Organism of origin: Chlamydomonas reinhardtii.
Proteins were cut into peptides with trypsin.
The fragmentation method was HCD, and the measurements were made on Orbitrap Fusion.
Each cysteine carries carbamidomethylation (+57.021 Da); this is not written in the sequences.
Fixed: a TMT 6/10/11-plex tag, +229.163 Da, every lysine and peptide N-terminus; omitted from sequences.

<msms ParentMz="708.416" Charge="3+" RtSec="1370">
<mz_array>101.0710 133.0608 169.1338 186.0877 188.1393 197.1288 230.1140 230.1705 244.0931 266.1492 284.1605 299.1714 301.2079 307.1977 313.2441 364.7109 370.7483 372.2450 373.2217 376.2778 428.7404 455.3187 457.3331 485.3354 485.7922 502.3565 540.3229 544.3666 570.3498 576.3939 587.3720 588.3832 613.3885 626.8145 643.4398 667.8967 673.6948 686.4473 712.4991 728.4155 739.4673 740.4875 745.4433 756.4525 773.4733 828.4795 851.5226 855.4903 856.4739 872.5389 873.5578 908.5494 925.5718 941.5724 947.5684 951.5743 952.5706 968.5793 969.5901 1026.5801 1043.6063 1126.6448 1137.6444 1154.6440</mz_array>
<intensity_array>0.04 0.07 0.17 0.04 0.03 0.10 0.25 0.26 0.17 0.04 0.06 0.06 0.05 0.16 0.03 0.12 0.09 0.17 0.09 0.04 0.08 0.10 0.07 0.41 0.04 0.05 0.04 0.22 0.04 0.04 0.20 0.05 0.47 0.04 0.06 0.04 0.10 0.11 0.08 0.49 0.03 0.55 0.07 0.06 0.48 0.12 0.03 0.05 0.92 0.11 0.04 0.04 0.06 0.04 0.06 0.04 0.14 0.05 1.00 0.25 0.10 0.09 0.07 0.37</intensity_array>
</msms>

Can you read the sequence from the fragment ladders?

The precursor at m/z 708.416 with charge 3+ has a neutral mass of 2122.226 Da.

y ions: C-terminus first, starting mass water plus a proton (19.018):
y1 133.0608: +114.0430 = N
y2 230.1140: +97.0532 = P
y3 587.3720: +357.2580 = K(+229.16)
y4 686.4473: +99.0753 = V
y5 773.4733: +87.0260 = S
y6 872.5389: +99.0656 = V
y7 969.5901: +97.0512 = P
MH+ exceeds the last y ion by 1153.64, corresponding to a gap that this step does not resolve

With a proton (1.007) as the starting point, the b ladder from the N-terminus reads:
b1 301.2079: +300.2006 = A with the terminal +229.16
b2 372.2450: +71.0371 = A
b4 613.3885: +241.1435 = a gap that may be L/I + Q (this step gives no order)
b5 728.4155: +115.0270 = D
b6 856.4739: +128.0584 = Q
b8 1026.5801: +170.1062 = a gap that may be A + V, or G + L/I (this step gives no order)
b9 1154.6440: +128.0639 = Q

Sequence with mass gaps: AA<gap 241.1435>DQ<gap 170.1062>QPVSVKPN.

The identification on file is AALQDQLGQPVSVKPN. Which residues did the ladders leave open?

- LQ: calculated 241.143, observed 241.1435
- LG: calculated 170.106, observed 170.1062
Calculated mass 2122.215 Da; observed 2122.226 Da.

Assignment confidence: high, 99%
Ions assigned: 101.0710 immonium Q, 133.0608 y1+, 169.1338 internal-PV-CO, 186.0877 internal-GQ, 197.1288 internal-PV, 230.1140 y2+, 230.1705 intact tag, 244.0931 internal-QD, 266.1492 internal-PVS-H2O, 284.1605 internal-PVS, 299.1714 internal-QLG, 301.2079 b1+, 372.2450 b2+, 455.3187 internal-KP, 457.3331 a3+, 540.3229 y8-H2O++, 544.3666 internal-SVK, 570.3498 y3-NH3+, 587.3720 y3+, 613.3885 b4+, 643.4398 internal-VSVK, 686.4473 y4+, 728.4155 b5+, 740.4875 internal-PVSVK, 756.4525 y5-NH3+, 773.4733 y5+, 828.4795 a6+, 856.4739 b6+, 872.5389 y6+, 947.5684 b14++, 952.5706 y7-NH3+, 969.5901 y7+, 1026.5801 b8+, 1126.6448 a9+, 1137.6444 y9-NH3+, 1154.6440 b9+